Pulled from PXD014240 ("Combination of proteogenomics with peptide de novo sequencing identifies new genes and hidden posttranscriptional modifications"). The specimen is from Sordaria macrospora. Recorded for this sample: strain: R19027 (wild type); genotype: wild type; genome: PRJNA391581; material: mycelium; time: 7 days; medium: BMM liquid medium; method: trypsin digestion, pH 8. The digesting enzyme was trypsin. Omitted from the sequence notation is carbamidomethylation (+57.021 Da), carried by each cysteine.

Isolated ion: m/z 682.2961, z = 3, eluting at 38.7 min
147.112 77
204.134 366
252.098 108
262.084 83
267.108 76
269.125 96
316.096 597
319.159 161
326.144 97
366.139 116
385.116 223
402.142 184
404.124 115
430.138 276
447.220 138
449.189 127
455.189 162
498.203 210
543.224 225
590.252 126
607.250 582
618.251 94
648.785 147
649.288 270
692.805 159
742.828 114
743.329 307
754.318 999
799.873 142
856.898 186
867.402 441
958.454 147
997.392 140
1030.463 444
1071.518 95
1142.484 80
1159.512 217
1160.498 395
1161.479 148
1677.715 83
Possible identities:
1. EGM[Oxidation]NLTSHEYLFCQDGK (confidence 99%)
PTMs: oxidation on M3 | Precursor error: -0.1 ppm | Explained intensity: 63% | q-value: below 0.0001 | Protein: Uncharacterized protein (SMACR_01474, A0A8S8ZUC3) | Residues the ladder does not order: E1-L5, T6-S7
Marked peaks:
147.112 77 y1
204.134 366 y2
252.098 108 n/a
262.084 83 internal M[Oxidation]N
267.108 76 internal HE
269.125 96 n/a
316.096 597 b3-H2O
319.159 161 y3
326.144 97 internal TSH
366.139 116 n/a
385.116 223 n/a
402.142 184 n/a
404.124 115 internal CQD
430.138 276 b4-H2O
447.220 138 y4
449.189 127 n/a
455.189 162 internal TSHE
498.203 210 n/a
543.224 225 b5-H2O
590.252 126 n/a
607.250 582 y5
618.251 94 n/a
648.785 147 y10(2+)
649.288 270 n/a
692.805 159 n/a
742.828 114 y12(2+)
743.329 307 n/a
754.318 999 y6
799.873 142 n/a
856.898 186 n/a
867.402 441 y7
958.454 147 n/a
997.392 140 b9-H2O
1030.463 444 y8
1071.518 95 n/a
1142.484 80 y9-NH3
1159.512 217 y9
1160.498 395 n/a
1161.479 148 n/a
1677.715 83 n/a